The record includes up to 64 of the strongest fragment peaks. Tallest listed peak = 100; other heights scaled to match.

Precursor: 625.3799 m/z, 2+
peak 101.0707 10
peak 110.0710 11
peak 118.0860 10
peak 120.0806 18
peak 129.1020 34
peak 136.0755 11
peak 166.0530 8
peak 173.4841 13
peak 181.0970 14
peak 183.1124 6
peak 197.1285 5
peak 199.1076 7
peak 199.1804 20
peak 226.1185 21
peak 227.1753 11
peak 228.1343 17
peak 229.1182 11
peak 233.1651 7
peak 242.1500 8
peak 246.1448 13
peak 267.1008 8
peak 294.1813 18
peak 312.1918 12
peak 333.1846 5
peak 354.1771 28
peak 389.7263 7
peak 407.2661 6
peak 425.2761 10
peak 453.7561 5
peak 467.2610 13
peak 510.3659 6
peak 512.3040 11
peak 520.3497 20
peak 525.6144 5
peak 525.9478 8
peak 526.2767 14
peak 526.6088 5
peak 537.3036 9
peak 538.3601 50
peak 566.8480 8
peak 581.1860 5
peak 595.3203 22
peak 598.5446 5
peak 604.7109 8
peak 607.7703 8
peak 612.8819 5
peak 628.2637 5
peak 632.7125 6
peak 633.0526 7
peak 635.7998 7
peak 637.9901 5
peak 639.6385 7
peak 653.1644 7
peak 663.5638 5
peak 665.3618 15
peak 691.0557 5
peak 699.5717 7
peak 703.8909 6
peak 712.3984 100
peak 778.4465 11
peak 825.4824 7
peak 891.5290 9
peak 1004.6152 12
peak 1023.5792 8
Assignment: ILPTLPQQLQV (confidence 99%)
Calculated monoisotopic mass: 1248.7442 Da
Error: +0.9 ppm
Protein's organism: Homo sapiens
Observed mass: 1248.745 Da
Fragment assignments: {"Q immonium": 101.0707, "y1": 118.0860, "a2": 199.1804, "b2": 227.1753, "y2-H2O": 228.1343, "y2-NH3": 229.1182, "y2": 246.1448, "internal LPT-H2O": 294.1813, "internal LPT": 312.1918, "internal PQQ": 354.1771, "b4-H2O": 407.2661, "b4": 425.2761, "internal LPQQ": 467.2610, "a5": 510.3659, "b5-H2O": 520.3497, "internal PTLPQ": 537.3036, "b5": 538.3601, "internal PQQLQ": 595.3203, "internal PTLPQQ": 665.3618, "y6": 712.3984, "y7": 825.4824, "b8": 891.5290, "b9": 1004.6152, "y9": 1023.5792}

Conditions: Species: Homo sapiens. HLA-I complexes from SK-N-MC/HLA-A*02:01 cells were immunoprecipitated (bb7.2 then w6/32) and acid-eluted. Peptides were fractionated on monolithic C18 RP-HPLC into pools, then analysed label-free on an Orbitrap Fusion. Conditions of this sample: run type: fraction series; strain: SK-N-MC expressing HLA-A*02:01; material: cells; health: Ewing sarcoma; treatment: interferon gamma; dose: 100 IU/mL; time: 24 h; extract: HLA class I peptides (bb7.2 immunoprecipitation); fraction: 6. Keep in mind that nobody digested this sample with a protease before measuring it. The instrument in this experiment was Orbitrap Fusion; ions were fragmented by HCD.